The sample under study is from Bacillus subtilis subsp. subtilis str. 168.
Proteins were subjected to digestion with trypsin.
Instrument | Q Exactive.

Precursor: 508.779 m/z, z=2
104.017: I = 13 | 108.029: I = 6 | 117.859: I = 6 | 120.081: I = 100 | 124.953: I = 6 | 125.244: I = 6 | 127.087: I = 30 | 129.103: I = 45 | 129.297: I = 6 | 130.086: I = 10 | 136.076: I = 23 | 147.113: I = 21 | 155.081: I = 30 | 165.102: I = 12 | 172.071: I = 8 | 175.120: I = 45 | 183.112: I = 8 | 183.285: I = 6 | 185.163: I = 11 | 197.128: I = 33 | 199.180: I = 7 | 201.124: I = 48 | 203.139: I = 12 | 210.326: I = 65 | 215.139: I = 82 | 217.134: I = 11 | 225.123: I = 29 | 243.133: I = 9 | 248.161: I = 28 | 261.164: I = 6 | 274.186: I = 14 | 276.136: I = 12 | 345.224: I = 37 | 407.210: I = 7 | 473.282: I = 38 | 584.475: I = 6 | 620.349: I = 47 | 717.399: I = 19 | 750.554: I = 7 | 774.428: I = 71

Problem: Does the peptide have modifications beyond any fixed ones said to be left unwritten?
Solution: None.

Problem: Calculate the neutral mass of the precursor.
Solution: 1015.543 Da; that is (m/z − 1.00728) times 2.

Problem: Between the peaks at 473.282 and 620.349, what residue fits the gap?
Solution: A residue mass of 147.068, that of phenylalanine (F), matches the observed gap of 147.067.

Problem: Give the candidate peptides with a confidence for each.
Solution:
#1 ELGPFQAVR | high, 99%

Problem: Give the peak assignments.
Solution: 175.12 -> y1; 274.19 -> y2; 345.22 -> y3; 473.28 -> y4; 620.35 -> y5; 717.40 -> y6; 774.43 -> y7; 243.13 -> b2; 225.12 -> b2-H2O; 215.14 -> a2; 127.09 -> internal GP-CO; 155.08 -> internal GP; 120.08 -> Imm-F

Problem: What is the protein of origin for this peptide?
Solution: Molybdopterin molybdenumtransferase (moeA, O31703), residues 93 to 101.

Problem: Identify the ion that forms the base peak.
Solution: Peak at m/z 120.081, assigned Imm-F: the immonium ion of phenylalanine.

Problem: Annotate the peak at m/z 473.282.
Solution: You are looking at y4 at m/z 473.282, which corresponds to the last 4 residues (QAVR), charge 1+.